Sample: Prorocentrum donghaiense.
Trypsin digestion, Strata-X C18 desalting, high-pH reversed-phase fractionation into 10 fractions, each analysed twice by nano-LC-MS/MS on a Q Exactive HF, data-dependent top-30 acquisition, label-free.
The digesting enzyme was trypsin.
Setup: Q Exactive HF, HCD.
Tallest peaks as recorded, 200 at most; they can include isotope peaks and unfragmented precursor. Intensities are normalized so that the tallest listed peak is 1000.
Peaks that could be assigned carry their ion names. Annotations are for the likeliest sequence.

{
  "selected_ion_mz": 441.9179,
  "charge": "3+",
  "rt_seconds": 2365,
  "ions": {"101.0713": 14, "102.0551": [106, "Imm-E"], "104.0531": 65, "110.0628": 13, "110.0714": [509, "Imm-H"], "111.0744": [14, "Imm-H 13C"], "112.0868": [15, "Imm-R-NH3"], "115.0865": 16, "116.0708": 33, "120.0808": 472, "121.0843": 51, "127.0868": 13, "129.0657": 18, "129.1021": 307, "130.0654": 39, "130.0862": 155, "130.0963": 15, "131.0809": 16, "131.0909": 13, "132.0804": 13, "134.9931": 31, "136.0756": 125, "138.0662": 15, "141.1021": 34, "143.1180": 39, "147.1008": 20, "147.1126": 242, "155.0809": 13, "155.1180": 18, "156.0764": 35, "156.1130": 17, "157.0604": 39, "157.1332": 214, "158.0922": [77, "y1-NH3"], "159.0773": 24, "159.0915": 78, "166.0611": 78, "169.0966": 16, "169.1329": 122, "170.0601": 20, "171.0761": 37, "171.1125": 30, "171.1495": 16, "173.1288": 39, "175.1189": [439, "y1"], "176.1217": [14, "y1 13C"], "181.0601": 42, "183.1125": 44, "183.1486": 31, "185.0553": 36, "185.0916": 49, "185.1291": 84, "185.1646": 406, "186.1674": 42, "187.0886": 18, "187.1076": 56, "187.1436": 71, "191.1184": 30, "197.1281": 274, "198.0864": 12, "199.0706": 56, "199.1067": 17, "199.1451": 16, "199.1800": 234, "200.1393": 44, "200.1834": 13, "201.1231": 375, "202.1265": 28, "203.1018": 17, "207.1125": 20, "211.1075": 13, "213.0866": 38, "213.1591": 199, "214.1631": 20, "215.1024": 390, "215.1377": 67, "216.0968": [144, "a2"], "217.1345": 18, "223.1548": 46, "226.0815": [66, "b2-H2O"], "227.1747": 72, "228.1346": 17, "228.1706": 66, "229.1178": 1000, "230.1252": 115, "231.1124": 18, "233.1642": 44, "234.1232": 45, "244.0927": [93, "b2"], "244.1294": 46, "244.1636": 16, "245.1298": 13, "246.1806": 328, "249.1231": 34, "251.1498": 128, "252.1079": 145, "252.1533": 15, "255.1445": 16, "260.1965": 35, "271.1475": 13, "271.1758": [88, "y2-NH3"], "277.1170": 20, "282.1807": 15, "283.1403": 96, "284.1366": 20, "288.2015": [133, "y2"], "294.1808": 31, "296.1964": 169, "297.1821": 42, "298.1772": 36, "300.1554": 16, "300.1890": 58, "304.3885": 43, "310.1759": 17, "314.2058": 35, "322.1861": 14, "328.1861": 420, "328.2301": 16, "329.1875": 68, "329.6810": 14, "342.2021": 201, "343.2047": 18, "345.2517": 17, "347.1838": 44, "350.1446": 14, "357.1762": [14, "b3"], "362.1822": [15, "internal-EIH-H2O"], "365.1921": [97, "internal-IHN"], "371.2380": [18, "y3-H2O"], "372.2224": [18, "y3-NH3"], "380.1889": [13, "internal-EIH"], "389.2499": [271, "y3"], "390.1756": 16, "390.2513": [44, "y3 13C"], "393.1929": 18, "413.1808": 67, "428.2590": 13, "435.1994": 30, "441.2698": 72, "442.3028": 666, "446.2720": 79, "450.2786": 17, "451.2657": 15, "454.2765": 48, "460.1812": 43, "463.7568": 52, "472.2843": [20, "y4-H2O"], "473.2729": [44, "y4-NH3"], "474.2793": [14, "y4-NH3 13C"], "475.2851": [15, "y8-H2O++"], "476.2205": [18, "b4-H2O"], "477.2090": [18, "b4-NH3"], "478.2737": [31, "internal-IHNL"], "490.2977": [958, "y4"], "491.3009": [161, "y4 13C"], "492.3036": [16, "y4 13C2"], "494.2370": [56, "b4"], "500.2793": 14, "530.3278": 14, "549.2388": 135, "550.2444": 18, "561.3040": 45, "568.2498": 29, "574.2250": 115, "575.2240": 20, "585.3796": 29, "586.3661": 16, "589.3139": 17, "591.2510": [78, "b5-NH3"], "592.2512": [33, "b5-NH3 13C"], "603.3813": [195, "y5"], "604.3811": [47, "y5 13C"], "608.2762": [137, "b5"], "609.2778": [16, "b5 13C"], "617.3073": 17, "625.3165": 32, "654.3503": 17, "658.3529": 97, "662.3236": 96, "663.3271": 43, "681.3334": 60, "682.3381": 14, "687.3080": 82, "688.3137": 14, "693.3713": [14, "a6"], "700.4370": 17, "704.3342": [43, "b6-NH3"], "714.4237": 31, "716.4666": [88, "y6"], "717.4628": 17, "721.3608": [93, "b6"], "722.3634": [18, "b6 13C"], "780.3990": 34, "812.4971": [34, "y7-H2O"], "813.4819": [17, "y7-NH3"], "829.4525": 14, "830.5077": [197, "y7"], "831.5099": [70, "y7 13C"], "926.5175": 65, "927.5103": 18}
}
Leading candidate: NEIHNLLTTLR
Confidence in the match: very strong, 99%
Mods: none | Elemental formula: C57H98N18O18 | Precursor mass error: +0.9 ppm | Backbone bonds with an ion: 9 of 10 | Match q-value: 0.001 | Order not shown by the fragments: N1-E2